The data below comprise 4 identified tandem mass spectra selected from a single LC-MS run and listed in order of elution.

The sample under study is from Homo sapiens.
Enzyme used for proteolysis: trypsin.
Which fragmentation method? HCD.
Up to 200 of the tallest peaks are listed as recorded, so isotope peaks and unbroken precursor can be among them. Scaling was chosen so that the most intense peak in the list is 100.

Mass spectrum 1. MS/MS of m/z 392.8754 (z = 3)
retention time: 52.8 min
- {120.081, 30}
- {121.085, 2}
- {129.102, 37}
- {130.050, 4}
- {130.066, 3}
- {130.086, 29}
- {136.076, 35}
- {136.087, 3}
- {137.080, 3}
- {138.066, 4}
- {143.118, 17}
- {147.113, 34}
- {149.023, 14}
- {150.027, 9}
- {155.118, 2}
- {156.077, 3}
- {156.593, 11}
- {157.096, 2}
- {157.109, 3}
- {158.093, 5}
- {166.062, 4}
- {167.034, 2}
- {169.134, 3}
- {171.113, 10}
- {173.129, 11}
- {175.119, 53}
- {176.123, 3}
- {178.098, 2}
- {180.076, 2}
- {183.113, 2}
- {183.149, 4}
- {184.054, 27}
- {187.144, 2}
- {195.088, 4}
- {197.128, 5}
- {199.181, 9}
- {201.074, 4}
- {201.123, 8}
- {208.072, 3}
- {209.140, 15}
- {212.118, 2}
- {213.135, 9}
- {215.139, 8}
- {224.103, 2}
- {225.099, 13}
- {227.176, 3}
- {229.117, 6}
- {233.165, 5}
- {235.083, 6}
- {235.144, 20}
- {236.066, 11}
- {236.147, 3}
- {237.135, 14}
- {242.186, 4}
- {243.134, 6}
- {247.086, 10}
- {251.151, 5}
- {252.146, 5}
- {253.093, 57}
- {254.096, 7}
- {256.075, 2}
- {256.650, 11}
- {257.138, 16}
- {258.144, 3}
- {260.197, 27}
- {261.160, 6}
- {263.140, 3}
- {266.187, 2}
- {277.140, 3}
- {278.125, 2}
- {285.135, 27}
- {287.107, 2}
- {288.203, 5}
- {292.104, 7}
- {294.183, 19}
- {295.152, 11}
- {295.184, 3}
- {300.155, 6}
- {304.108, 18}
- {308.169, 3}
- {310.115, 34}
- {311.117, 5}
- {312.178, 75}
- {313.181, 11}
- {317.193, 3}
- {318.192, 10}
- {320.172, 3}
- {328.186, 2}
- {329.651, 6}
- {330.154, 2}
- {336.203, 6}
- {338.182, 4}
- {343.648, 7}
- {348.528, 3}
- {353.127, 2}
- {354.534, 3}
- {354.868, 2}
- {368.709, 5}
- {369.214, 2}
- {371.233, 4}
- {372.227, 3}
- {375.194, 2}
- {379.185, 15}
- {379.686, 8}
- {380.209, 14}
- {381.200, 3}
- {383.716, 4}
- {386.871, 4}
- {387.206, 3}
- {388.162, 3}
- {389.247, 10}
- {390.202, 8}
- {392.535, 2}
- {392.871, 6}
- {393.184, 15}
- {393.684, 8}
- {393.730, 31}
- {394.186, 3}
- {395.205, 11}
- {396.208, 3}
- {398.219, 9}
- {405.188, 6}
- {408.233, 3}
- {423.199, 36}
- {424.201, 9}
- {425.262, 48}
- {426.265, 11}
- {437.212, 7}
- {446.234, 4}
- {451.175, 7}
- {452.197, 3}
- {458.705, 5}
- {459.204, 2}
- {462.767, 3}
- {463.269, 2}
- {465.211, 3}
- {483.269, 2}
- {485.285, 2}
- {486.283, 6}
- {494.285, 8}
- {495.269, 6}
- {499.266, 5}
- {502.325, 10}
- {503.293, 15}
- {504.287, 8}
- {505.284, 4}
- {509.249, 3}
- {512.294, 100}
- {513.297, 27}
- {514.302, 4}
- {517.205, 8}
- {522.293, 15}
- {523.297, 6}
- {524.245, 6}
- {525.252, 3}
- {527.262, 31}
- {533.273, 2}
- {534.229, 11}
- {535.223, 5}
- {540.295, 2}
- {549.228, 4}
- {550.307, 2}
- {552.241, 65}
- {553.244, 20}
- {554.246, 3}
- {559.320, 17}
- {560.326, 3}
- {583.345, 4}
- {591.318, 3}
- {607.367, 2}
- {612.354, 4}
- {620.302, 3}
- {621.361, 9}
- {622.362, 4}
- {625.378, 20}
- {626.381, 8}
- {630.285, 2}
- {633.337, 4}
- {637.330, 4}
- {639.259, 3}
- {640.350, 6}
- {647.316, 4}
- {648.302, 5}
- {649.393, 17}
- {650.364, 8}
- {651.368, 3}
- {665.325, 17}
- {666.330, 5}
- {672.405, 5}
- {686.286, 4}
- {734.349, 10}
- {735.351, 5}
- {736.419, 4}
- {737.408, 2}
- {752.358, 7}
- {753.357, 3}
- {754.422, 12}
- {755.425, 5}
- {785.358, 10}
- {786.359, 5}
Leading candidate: DHGLELSIHR
Confidence: confident, 99%
Mods: none; Molecular formula: C50H81N17O16; Species: Homo sapiens; Observed mass: 1175.604 Da
Labelled peaks: GL-CO internal (143.118), y2^2 (156.593), y2^2 M+1 (157.096), y1-H2O (157.109), y1-NH3 (158.093), GL internal (171.113), LS-CO internal (173.129), y1 (175.119), y1 M+1 (176.123), LS-H2O internal (183.113), HG internal (195.088), LS internal (201.123), y3^2 (213.135), LE-CO internal (215.139), a2 (225.099), b2-H2O (235.083), LE internal (243.134), IH internal (251.151), b2 (253.093), b2 M+1 (254.096), y4^2 (256.650), b3-H2O (292.104), y2-NH3 (295.152), GLE internal (300.155), b3 (310.115), b3 M+1 (311.117), y2 (312.178), y2 M+1 (313.181), SIH-H2O internal (320.172), SIH internal (338.182), y9^3 (354.534), y9^3 M+1 (354.868), y6-H2O^2 (368.709), y6-H2O^2 M+1 (369.214), parent-H2O^3 (386.871), parent-H2O^3 M+1 (387.206), a4 (395.205), a4 M+1 (396.208), b4-H2O (405.188), y3-NH3 (408.233), b4 (423.199), b4 M+1 (424.201), y3 (425.262), y3 M+1 (426.265), HGLE internal (437.212), y8^2 (462.767), y8^2 M+1 (463.269), y4-H2O (494.285), y4-NH3 (495.269), y4 (512.294), y4 M+1 (513.297), y4 M+2 (514.302), y9-H2O^2 (522.293), a5 (524.245), a5 M+1 (525.252), b5-H2O (534.229), b5 (552.241), b5 M+1 (553.244), b5 M+2 (554.246), y5-H2O (607.367), y5 (625.378), y5 M+1 (626.381), a6 (637.330), b6-H2O (647.316), b6 (665.325), b6 M+1 (666.330), b7-H2O (734.349), b7-H2O M+1 (735.351), b7 (752.358), b7 M+1 (753.357), y6 (754.422), y6 M+1 (755.425)

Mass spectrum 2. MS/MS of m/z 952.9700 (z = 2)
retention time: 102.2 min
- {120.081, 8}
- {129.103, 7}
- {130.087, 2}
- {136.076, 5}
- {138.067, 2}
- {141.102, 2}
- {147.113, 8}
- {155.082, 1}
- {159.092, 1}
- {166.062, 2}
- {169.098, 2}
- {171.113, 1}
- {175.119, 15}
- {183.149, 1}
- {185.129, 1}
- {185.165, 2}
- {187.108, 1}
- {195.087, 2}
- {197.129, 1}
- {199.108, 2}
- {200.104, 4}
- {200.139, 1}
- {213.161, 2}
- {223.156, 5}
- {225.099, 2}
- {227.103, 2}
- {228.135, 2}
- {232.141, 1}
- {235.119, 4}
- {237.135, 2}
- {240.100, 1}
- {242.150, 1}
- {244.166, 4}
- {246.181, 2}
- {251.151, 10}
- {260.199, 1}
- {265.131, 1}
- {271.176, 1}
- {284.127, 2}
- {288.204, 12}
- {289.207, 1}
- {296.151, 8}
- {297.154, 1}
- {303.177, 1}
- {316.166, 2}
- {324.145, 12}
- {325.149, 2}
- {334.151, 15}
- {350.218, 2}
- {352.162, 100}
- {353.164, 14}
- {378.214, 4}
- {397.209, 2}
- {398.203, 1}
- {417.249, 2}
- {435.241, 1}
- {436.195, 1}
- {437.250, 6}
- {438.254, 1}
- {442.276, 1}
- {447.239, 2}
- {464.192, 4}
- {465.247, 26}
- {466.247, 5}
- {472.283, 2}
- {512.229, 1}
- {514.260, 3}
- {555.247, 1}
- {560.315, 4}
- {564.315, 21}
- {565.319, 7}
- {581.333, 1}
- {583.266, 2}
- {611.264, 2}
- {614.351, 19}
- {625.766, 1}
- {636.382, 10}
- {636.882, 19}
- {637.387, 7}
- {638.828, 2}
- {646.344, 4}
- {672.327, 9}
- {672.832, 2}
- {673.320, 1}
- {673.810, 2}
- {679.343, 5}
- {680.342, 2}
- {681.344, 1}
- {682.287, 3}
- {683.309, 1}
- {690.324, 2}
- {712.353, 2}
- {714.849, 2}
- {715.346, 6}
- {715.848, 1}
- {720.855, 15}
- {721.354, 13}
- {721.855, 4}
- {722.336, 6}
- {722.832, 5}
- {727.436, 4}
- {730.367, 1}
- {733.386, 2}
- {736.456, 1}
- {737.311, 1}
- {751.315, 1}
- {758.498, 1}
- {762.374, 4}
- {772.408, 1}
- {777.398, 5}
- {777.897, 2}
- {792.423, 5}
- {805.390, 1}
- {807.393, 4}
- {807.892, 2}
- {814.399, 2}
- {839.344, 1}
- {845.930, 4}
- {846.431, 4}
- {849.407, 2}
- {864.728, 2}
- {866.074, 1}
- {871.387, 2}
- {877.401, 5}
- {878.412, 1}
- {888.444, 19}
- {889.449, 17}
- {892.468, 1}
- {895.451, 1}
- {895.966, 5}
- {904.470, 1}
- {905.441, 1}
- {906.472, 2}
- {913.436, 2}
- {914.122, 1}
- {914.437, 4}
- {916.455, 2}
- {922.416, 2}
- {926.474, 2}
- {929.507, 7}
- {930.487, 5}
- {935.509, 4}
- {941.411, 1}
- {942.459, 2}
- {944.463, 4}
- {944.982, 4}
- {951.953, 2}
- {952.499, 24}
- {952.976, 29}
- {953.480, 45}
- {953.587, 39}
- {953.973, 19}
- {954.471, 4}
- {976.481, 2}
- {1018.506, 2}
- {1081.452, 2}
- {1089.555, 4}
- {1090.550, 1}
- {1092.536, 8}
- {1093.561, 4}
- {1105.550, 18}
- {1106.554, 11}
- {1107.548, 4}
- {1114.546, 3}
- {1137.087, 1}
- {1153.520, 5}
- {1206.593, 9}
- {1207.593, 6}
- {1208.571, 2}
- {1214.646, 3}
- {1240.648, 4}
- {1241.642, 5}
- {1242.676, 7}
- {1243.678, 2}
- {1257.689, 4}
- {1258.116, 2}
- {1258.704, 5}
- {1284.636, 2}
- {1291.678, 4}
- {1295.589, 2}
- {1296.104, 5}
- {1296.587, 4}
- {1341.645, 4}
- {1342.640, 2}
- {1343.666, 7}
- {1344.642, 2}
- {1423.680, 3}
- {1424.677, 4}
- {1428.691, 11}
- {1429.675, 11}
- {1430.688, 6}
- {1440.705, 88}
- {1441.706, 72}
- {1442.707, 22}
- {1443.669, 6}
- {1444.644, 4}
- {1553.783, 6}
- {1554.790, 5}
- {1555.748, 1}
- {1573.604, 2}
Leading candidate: DVHLPHNYHIDFEIR
Confidence: confident, 99%
Mods: none; Molecular formula: C87H125N25O24; Species: Homo sapiens; Observed mass: 1903.925 Da
Labelled peaks: imm F (120.081), imm Y (136.076), y1 (175.119), a2 (187.108), HL-CO internal (223.156), PH internal (235.119), VH internal (237.135), HL internal (251.151), y2-NH3 (271.176), y2 (288.204), y2 M+1 (289.207), b3-H2O (334.151), VHL internal (350.218), b3 (352.162), b3 M+1 (353.164), b7-H2O^2 (398.203), y3 (417.249), a4 (437.250), a4 M+1 (438.254), b4-H2O (447.239), b4 (465.247), b4 M+1 (466.247), PHNY internal (512.229), y4 (564.315), y4 M+1 (565.319), y10^2 (672.327), y10^2 M+1 (672.832), y5 (679.343), y5 M+1 (680.342), y5 M+2 (681.344), y11^2 (720.855), y11^2 M+1 (721.354), y11^2 M+2 (721.855), PHNYHI internal (762.374), y12^2 (777.398), y12^2 M+1 (777.897), y6 (792.423), y13^2 (845.930), y13^2 M+1 (846.431), parent-NH3^2 (944.463), parent^2 (952.976), parent^2 M+1 (953.480), y9 (1206.593), y9 M+1 (1207.593), b11 (1341.645), b11 M+1 (1342.640), y11-NH3 (1423.680), y11-NH3 M+1 (1424.677), y11 (1440.705), y11 M+1 (1441.706), y11 M+2 (1442.707), y12 (1553.783), y12 M+1 (1554.790)

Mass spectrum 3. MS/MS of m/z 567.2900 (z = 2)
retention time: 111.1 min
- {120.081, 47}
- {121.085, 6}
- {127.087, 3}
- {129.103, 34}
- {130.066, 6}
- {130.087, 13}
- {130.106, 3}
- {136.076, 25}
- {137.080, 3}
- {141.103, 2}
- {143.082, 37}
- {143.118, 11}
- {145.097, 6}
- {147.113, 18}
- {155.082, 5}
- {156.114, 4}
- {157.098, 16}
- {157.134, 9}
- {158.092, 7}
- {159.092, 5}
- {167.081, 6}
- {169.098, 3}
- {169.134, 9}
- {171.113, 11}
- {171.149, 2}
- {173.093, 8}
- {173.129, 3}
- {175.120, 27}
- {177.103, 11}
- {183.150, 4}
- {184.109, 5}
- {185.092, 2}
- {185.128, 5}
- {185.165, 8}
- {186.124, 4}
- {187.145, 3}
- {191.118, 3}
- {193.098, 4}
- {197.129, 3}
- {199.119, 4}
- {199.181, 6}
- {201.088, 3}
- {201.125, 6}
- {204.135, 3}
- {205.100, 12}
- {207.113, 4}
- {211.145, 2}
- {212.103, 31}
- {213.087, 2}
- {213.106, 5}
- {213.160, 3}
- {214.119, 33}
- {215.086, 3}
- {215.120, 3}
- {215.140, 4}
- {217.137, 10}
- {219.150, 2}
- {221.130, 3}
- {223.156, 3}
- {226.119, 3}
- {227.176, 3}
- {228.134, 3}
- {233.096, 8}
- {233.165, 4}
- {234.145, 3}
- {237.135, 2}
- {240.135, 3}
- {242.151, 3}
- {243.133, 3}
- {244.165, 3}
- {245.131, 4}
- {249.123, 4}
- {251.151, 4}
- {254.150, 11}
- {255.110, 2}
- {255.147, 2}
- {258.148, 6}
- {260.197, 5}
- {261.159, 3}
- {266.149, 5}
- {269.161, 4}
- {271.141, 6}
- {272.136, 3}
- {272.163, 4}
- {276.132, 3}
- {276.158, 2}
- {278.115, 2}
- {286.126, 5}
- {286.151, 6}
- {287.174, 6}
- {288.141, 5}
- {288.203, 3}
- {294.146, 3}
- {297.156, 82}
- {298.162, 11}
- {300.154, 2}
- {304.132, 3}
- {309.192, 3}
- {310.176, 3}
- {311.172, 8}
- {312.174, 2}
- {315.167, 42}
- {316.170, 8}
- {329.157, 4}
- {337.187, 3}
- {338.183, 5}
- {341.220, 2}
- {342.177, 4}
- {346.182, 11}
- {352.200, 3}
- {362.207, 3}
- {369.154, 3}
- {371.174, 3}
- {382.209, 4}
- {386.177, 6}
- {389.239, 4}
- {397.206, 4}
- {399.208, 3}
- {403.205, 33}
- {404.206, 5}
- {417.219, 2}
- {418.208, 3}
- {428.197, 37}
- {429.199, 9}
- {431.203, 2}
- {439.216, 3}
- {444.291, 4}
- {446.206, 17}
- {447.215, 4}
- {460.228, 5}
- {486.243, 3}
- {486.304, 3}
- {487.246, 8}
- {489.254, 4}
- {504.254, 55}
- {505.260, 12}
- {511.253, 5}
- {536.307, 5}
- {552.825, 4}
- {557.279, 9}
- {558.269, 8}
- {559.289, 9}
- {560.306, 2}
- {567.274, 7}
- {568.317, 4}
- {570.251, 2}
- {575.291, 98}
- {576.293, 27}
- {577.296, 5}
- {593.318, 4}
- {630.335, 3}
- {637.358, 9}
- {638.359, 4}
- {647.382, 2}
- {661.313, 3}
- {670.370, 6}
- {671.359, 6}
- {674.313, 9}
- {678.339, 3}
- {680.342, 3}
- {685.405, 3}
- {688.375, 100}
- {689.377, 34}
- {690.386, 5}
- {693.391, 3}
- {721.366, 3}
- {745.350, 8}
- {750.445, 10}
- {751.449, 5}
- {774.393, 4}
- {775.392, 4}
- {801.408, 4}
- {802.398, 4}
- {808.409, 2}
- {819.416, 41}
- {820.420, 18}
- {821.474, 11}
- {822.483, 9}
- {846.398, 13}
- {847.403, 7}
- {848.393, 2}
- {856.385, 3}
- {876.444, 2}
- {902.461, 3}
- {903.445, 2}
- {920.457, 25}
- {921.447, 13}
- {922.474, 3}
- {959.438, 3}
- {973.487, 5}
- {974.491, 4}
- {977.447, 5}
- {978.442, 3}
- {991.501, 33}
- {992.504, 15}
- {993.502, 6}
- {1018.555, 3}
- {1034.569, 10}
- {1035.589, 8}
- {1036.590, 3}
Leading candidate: (+43.01)-VATMLATGGNR
Confidence: confident, 99%
Mods: carbamylation on the N-terminus; Molecular formula: C45H80N16O16S; Species: Homo sapiens; Observed mass: 1132.565 Da
Labelled peaks: b1 (143.082), AT-CO internal (145.097), AT-H2O internal (155.082), LA-CO internal (157.134), y1-NH3 (158.092), AT internal (173.093), y1 (175.120), LA internal (185.128), a2 (186.124), TM-CO internal (205.100), b2 (214.119), TM-H2O internal (215.086), b2 M+1 (215.120), ML-CO internal (217.137), TM internal (233.096), ML internal (245.131), y2-NH3 (272.136), a3 (287.174), b3-H2O (297.156), b3-H2O M+1 (298.162), ATM internal (304.132), b3 (315.167), MLA internal (316.170), y3-NH3 (329.157), y3 (346.182), y4-NH3 (386.177), y4 (403.205), y4 M+1 (404.206), ATML internal (417.219), b4-H2O (428.197), b4-H2O M+1 (429.199), b4 (446.206), y5-H2O (486.243), y10-H2O^2 (487.246), y5 (504.254), y5 M+1 (505.260), y6-H2O (557.279), y6-NH3 (558.269), b5 (559.289), y6 (575.291), y6 M+1 (576.293), y6 M+2 (577.296), b6 (630.335), y7-H2O (670.370), y7 (688.375), y7 M+1 (689.377), y7 M+2 (690.386), y8-H2O (801.408), y8 (819.416), y8 M+1 (820.420), y9-H2O (902.461), y9-NH3 (903.445), y9 (920.457), y10-H2O (973.487), y10-H2O M+1 (974.491), y10 (991.501), y10 M+1 (992.504), y10 M+2 (993.502)

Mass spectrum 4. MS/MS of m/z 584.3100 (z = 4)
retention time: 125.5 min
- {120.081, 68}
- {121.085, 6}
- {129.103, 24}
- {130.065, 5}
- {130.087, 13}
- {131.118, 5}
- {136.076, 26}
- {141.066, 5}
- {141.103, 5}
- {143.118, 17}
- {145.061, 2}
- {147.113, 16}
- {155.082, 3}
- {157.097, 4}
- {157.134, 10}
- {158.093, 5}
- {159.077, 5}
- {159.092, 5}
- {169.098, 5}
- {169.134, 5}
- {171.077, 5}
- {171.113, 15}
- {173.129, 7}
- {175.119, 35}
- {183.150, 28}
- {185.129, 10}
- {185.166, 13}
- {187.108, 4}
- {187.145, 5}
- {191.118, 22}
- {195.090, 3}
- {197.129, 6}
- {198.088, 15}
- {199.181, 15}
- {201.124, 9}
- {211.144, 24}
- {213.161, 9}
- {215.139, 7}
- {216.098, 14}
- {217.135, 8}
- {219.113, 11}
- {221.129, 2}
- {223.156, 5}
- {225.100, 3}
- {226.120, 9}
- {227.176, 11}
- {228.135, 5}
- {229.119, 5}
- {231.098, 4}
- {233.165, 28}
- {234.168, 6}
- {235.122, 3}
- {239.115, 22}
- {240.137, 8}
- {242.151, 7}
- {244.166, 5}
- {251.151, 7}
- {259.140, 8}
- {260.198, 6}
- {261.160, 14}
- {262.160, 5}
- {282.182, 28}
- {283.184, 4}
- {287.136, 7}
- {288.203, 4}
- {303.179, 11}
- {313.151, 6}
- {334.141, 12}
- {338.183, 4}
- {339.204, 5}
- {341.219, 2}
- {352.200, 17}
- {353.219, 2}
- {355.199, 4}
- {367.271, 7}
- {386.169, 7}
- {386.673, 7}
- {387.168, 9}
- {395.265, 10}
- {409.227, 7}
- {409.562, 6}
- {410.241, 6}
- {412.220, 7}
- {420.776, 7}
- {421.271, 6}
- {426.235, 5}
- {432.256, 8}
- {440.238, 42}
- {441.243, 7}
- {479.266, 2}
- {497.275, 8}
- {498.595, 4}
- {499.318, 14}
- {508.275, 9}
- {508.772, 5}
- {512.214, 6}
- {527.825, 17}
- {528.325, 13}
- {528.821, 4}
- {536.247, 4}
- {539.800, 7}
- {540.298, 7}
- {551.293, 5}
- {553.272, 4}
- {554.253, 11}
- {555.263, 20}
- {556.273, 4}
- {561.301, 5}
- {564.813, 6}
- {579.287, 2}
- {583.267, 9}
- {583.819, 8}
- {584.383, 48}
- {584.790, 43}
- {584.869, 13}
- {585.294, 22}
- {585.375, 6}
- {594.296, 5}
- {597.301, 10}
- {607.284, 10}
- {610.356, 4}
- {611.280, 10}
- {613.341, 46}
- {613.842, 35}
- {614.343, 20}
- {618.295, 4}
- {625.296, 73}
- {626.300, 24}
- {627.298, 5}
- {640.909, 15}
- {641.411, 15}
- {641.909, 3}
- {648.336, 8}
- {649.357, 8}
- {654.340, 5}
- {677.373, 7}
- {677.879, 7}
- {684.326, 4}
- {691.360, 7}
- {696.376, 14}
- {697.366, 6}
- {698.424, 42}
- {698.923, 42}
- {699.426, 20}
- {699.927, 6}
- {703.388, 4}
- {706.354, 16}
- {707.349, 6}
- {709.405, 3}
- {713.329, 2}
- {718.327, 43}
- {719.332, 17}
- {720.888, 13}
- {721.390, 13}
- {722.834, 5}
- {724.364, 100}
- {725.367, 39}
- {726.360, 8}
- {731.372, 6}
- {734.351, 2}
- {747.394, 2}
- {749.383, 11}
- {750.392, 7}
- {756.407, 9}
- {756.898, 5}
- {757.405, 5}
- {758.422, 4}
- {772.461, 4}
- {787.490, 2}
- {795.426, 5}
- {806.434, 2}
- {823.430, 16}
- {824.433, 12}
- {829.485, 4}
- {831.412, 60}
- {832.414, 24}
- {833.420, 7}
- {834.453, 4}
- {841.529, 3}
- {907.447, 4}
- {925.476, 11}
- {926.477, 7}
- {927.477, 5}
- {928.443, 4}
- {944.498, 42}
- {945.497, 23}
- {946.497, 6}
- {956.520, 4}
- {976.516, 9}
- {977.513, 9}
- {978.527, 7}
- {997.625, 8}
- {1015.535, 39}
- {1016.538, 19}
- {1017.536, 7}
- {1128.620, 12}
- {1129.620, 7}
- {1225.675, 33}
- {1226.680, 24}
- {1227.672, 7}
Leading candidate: THISDAVVASGAPLAILYDHQR
Confidence: confident, 99%
Mods: none; Molecular formula: C103H164N30O32; Species: Homo sapiens; Observed mass: 2333.211 Da
Labelled peaks: imm Y (136.076), AS-H2O internal (141.066), AP-CO internal (141.103), AV-CO internal (143.118), SG internal (145.061), LA-CO internal (157.134), y1-NH3 (158.093), AS internal (159.077), AP internal (169.098), AV internal (171.113), IS-CO internal (173.129), y1 (175.119), PL-CO internal (183.150), LA internal (185.129), ASG-H2O internal (198.088), IL-CO internal (199.181), IS internal (201.124), PL internal (211.144), ASG internal (216.098), HI-CO internal (223.156), GAP internal (226.120), IL internal (227.176), b2 (239.115), HI internal (251.151), APL internal (282.182), APL internal M+1 (283.184), ASGA internal (287.136), y2 (303.179), b6^2 (313.151), HIS internal (338.183), GAPL internal (339.204), AVVA internal (341.219), b3 (352.200), APLA internal (353.219), PLAI internal (395.265), y10^3 (409.227), y10^3 M+1 (409.562), b8^2 (412.220), y3 (440.238), y3 M+1 (441.243), y8^2 (508.275), y8^2 M+1 (508.772), b5-H2O (536.247), b5 (554.253), y4 (555.263), y9^2 (564.813), a6 (597.301), b6-H2O (607.284), y10^2 (613.341), y10^2 M+1 (613.842), y10^2 M+2 (614.343), b6 (625.296), b6 M+1 (626.300), b6 M+2 (627.298), y12^2 (677.373), y12^2 M+1 (677.879), b7-H2O (706.354), y5 (718.327), y5 M+1 (719.332), y13^2 (720.888), y13^2 M+1 (721.390), b7 (724.364), b7 M+1 (725.367), y14-H2O^2 (747.394), y14^2 (756.407), b8 (823.430), b8 M+1 (824.433), y6 (831.412), y6 M+1 (832.414), y6 M+2 (833.420), y7 (944.498), y7 M+1 (945.497), y7 M+2 (946.497), y8 (1015.535), y8 M+1 (1016.538), y8 M+2 (1017.536), y9 (1128.620), y9 M+1 (1129.620), y10 (1225.675), y10 M+1 (1226.680)